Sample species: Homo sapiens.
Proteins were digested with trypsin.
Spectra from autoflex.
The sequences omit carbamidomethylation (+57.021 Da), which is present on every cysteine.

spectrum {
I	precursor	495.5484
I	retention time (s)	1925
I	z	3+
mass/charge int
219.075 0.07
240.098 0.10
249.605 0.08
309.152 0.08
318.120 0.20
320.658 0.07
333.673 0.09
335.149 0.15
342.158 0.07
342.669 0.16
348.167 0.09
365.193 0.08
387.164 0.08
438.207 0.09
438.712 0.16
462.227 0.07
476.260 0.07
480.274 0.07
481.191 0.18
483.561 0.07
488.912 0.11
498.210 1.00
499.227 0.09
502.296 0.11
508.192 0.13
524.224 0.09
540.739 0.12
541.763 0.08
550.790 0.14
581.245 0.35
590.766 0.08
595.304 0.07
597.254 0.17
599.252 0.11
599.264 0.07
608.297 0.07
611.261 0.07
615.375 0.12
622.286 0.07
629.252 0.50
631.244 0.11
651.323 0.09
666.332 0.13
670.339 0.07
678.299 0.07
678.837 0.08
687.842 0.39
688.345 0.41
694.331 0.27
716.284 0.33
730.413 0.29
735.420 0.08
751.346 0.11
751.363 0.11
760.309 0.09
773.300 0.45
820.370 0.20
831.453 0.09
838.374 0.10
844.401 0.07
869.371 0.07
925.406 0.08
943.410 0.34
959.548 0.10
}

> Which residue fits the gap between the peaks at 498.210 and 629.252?
Observed difference: 131.042. Matching residue: methionine (M). Residue mass: 131.040.

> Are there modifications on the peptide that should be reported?
No modifications to list.

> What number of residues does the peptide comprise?
Residue count: 12.

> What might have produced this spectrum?
1) EQFHGLGSMYCR [firm]

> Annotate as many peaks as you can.
b2-H2O (240.098) | y2-NH3 (318.120) | y2 (335.149) | int. FHG (342.158) | b6-NH3²⁺ (348.167) | int. HGLG (365.193) | y3-NH3 (481.191) | y3 (498.210) | b4-H2O (524.224) | y9²⁺ (540.739) | b5-H2O (581.245) | b5 (599.252) | y4 (629.252) | y11²⁺ (678.299) | b6-H2O (694.331) | y5 (716.284) | b7-H2O (751.346) | y6 (773.300) | b8-H2O (838.374) | y7-NH3 (869.371) | y8-H2O (925.406) | y8 (943.410)

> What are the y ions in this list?
y2, y3, y4, y5, y6, y8, y9 and y11.

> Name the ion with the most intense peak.
Peak at m/z 498.210, assigned y3: the last 3 residues (YCR), charge 1+.